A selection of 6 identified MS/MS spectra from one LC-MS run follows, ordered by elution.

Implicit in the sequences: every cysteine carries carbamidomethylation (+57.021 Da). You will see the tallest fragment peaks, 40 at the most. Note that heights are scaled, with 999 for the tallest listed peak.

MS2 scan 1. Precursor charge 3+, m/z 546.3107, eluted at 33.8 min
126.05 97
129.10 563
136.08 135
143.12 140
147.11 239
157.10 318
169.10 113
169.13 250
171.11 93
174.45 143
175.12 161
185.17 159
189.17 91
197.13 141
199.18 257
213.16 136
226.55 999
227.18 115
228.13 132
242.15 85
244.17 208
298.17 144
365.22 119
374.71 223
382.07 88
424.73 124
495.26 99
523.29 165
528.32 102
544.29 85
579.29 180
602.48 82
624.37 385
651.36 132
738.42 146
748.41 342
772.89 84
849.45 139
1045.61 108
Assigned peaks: a2 129.10; y1 147.11; b2 157.10; b3 228.13; internal PVT 298.17; internal APVP 365.22; y7²⁺ 374.71; y10²⁺ 523.29; y6 651.36; y7 748.41; y8 849.45
Top candidate: GVAPVPAPVTPPAAQHK
Posterior probability: 0.90
Modified residues: none
Calculated mass: 1635.9097 Da
Residues whose order the peaks leave open: G1-V2, P4-A7, P8-V9, P12-H16

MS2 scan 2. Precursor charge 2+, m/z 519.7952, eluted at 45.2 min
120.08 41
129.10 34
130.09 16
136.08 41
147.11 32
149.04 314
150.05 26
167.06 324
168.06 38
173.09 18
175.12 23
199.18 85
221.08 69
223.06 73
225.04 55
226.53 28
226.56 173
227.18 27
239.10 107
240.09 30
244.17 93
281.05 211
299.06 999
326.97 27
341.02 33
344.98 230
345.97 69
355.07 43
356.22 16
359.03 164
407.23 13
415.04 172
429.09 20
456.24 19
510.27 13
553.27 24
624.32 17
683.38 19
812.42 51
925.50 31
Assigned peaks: y1-H2O 129.10; y1-NH3 130.09; y1 147.11; a2 199.18; b2 227.18; y2 244.17; b3 356.22; y4 456.24; y6 683.38; y7 812.42; y8 925.50
Top candidate: LLELNPDPK
Posterior probability: 0.90
Modified residues: none
Calculated mass: 1037.5757 Da
Residues whose order the peaks leave open: L4-N5, P6-D7

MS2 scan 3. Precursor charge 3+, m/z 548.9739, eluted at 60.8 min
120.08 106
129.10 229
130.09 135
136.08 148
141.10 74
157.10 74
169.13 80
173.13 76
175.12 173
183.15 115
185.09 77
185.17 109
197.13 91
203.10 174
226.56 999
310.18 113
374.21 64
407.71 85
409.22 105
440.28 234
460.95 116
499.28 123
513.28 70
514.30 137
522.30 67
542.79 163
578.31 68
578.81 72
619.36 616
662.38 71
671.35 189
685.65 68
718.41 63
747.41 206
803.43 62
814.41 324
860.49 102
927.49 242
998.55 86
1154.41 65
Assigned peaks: imm. Y 136.08; y1 175.12; y5²⁺ 310.18; internal PIY 374.21; b7²⁺ 407.71; y3 409.22; y4 522.30; y5 619.36; y6 718.41; b7 814.41; b8 927.49
Top candidate: ARDQTLELVPIYAR
Posterior probability: 0.90
Modified residues: none
Calculated mass: 1643.8995 Da
Residues whose order the peaks leave open: A1-E7, Y12-A13

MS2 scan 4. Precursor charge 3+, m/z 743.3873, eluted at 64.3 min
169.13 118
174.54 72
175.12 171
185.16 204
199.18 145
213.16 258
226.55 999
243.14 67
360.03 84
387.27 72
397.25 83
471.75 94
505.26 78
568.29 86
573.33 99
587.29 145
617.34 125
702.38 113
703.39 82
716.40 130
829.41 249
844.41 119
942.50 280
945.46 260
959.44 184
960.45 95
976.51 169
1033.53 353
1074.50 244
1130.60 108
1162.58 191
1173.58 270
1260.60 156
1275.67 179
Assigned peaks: y1 175.12; y3 387.27; b8²⁺ 471.75; y5 573.33; y10²⁺ 587.29; y6 702.38; b7 829.41; b8 942.50; y8 945.46; y9 1074.50; y10 1173.58
Top candidate: M[Oxidation]VKPEEVLIVENEEGEIVR
Posterior probability: 0.99
Modified residues: oxidation on M1
Calculated mass: 2227.1406 Da
Residues whose order the peaks leave open: M1-V7, N12-E13, G15-E16, I17-V18

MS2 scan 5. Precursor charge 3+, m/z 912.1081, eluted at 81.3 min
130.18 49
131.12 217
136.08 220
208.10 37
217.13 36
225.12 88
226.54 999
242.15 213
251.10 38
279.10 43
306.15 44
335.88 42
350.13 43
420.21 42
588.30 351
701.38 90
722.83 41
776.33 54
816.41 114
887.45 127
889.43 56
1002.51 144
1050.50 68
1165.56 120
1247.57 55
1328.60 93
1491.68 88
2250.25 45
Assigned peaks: imm. Y 136.08; b2-NH3 225.12; b2 242.15; internal YD-CO 251.10; internal YD 279.10; internal DYA 350.13; y4 420.21; y6 588.30; y7 701.38; y8 816.41; y9 887.45; y10 1050.50; y11 1165.56; y12 1328.60; y13 1491.68
Top candidate: LQPFNCKELLYYDYADLPADASK
Posterior probability: 0.90
Modified residues: only the fixed ones
Calculated mass: 2733.2996 Da
Residues whose order the peaks leave open: L1-Q2, P3-L10, P18-A19, D20-K23

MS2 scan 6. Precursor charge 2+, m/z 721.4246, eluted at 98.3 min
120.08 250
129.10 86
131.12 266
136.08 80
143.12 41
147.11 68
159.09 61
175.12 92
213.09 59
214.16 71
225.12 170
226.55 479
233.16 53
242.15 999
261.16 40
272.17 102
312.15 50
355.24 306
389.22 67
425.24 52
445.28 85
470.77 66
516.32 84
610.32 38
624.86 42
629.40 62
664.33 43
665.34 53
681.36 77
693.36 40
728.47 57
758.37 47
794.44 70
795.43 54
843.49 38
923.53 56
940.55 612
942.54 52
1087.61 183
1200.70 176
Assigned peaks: imm. F 120.08; y1-H2O 129.10; y1 147.11; internal PD 213.09; a2 214.16; b2-NH3 225.12; internal LF-CO 233.16; b2 242.15; internal LF 261.16; internal PDV 312.15; b3 355.24; internal QLF 389.22; internal PDVL 425.24; y4 445.28; y9²⁺ 470.77; y5 516.32; internal PDVLAN 610.32; y6 629.40; y7 728.47; y8 843.49; y9-NH3 923.53; y9 940.55; y10 1087.61; y11 1200.70
Top candidate: LQLFPDVLANALK
Posterior probability: 0.99
Modified residues: none
Calculated mass: 1440.8341 Da
Residues whose order the peaks leave open: L1-Q2, N10-L12

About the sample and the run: The origin of the sample is Fomitopsis pinicola. enzyme=trypsin. Measured on Orbitrap Exploris 480.